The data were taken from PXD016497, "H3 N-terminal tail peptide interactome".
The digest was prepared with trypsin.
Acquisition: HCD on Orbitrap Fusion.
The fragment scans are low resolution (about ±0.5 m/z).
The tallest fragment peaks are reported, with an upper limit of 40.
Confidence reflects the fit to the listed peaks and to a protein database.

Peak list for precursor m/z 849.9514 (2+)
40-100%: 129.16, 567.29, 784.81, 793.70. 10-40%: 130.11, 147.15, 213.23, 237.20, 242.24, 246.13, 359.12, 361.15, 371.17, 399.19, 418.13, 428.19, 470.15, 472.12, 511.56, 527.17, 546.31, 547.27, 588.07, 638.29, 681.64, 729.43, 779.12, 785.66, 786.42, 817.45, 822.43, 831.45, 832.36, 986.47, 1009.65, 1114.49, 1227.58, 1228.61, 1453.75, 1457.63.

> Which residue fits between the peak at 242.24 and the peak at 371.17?
A gap of 128.93 fits glutamate (E), residue mass 129.04.

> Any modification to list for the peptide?
No reportable modification.

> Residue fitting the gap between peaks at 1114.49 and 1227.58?
The separation is 113.09, consistent with leucine or isoleucine (L/I) at residue mass 113.08.

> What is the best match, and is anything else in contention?
IKETLKEFYGEDVK 99%

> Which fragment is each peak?
567.29 → b5-H2O
129.16 → y1-H2O
793.70 → y13(2+)
246.13 → y2
147.15 → y1
729.43 → y12(2+)
986.47 → y8
1114.49 → y9
371.17 → b3
547.27 → y5
242.24 → b2
1453.75 → b12
361.15 → y3
1457.63 → y12
1227.58 → y10
1228.61 → y10 iso1

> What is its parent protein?
Aldehyde dehydrogenase (aldh3a2.S, Q6GR28), residues 261 to 274; the same sequence is also encoded elsewhere (other genes: 2).

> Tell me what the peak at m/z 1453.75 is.
m/z 1453.75: b12, the first 12 residues (IKETLKEFYGED), charge 1+.